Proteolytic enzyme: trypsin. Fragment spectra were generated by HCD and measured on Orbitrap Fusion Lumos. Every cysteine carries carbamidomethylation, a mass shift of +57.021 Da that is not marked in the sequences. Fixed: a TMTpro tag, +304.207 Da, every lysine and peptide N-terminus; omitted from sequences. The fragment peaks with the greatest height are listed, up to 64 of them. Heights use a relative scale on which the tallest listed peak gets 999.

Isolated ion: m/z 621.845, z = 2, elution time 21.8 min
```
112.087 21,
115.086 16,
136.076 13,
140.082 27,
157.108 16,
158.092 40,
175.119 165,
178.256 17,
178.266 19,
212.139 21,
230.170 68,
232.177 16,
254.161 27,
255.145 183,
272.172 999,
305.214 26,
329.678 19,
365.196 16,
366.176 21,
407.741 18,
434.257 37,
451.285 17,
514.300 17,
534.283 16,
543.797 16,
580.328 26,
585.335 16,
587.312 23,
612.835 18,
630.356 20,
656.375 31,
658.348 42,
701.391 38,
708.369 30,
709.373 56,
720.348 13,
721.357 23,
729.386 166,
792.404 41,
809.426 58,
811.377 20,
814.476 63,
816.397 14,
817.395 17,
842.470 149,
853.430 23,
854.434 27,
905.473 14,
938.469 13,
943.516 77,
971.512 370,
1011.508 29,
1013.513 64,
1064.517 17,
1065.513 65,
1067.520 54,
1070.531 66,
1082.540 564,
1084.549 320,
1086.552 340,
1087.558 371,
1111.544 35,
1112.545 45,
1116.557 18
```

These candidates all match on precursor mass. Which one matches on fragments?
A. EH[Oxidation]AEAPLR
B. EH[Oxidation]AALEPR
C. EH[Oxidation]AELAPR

EH[Oxidation]AALEPR, listed as B. Matched b and y fragment ions: 7 for A, 13 for B and 9 for C.

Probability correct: 90%
Assigned peaks: 112.087 Imm-R-NH3, 157.108 y1-H2O, 158.092 y1-NH3, 175.119 y1, 254.161 y2-H2O, 255.145 y2-NH3, 272.172 y2, 305.214 whole tag, 365.196 b4 2+, 434.257 b1, 514.300 y4, 585.335 y5, 587.312 b2, 612.835 parent-H2O 2+, 630.356 a3, 656.375 y6, 658.348 b3, 701.391 a4, 729.386 b4, 792.404 y7-NH3, 809.426 y7, 814.476 a5, 842.470 b5, 943.516 a6, 971.512 b6